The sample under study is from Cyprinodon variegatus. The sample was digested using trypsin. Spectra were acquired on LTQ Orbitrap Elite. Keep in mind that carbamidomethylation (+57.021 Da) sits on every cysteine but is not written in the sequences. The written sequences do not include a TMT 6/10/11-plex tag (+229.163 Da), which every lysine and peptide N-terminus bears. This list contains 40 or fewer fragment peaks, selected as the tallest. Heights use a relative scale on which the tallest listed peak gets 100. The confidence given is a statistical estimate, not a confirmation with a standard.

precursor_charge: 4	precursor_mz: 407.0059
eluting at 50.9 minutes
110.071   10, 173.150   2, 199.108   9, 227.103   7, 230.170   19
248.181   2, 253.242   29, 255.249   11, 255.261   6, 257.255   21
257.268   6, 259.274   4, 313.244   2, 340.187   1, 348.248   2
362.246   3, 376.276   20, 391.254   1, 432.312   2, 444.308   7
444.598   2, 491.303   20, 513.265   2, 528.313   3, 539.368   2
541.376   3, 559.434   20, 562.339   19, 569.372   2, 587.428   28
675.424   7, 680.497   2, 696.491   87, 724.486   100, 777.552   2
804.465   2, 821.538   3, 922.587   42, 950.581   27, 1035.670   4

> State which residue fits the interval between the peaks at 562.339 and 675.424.
The gap is 113.085, which matches leucine or isoleucine (L/I), residue mass 113.084.

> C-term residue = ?
K (lysine).

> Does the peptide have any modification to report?
No, none to report.

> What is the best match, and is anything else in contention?
KHPELADK
Assignment confidence: near certain, 99%

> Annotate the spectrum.
y1 = 376.276, y2 = 491.303, y3 = 562.339, y4 = 675.424, y5 = 804.465, b1 = 587.428, b2 = 724.486, b3 = 821.538, b4 = 950.581, a1 = 559.434, a2 = 696.491, a4 = 922.587, internal PE-CO = 199.108, internal PE = 227.103, internal PEL = 340.187, H immonium = 110.071, whole tag = 230.170

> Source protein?
Ribosomal protein S10 (A0A3Q2FWB5), residues 31 to 38.

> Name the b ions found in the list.
b1, b2, b3 and b4.

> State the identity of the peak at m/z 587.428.
m/z 587.428: b1, the first residue (K), charge 1+.

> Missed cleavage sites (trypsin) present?
Count: 1. Location: after K1.